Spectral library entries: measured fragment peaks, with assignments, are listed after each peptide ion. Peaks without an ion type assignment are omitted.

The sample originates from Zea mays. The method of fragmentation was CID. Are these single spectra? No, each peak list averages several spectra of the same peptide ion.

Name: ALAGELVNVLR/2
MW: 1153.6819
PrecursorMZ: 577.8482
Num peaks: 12
387.266 28 y3
414.226 56 a5
442.221 57 b5
484.279 52 y4-NH3
501.307 228 y4
583.346 28 y5-NH3
600.375 494 y5
713.455 493 y6
842.502 215 y7
899.518 785 y8
952.544 44 y9-H2O
970.555 999 y9
Probability correct: 0.99

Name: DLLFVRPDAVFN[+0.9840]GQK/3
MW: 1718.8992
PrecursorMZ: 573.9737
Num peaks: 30
201.120 108 a2
229.114 114 b2
301.108 27 int N[+0.9840]GQ
332.186 43 y3
342.196 50 b3
403.236 41 int FVR
430.186 26 y4-NH3
447.211 98 y4
468.247 33 int VRPD
489.259 26 b4
497.933 20 y13³⁺
516.320 31 int LFVR
566.781 43 y10²⁺
577.253 27 y5-NH3
594.277 148 y5
607.310 37 y11-H2O²⁺
616.315 335 y11²⁺
680.844 52 y12-H2O²⁺
681.337 81 y12-NH3²⁺
689.850 999 y12²⁺
693.346 39 y6
737.386 61 y13-H2O²⁺
737.877 40 y13-NH3²⁺
746.390 944 y13²⁺
764.381 59 y7
802.930 19 y14²⁺
879.410 14 y8
976.460 35 y9
1027.551 20 b9
1126.615 16 b10
Probability correct: 0.98

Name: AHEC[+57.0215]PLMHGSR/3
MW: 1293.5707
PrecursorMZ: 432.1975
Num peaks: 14
228.616 127 y4²⁺
319.167 394 y3
371.169 147 int C[+57.0215]PL
399.205 112 y7²⁺
408.514 306 y10³⁺
427.130 205 int HEC[+57.0215]
456.227 999 y4
498.169 359 b4
508.210 83 b9-H2O²⁺
570.239 142 y5-NH3
587.263 326 y5
700.339 223 y6
708.308 360 b6
797.396 450 y7
Probability correct: 0.99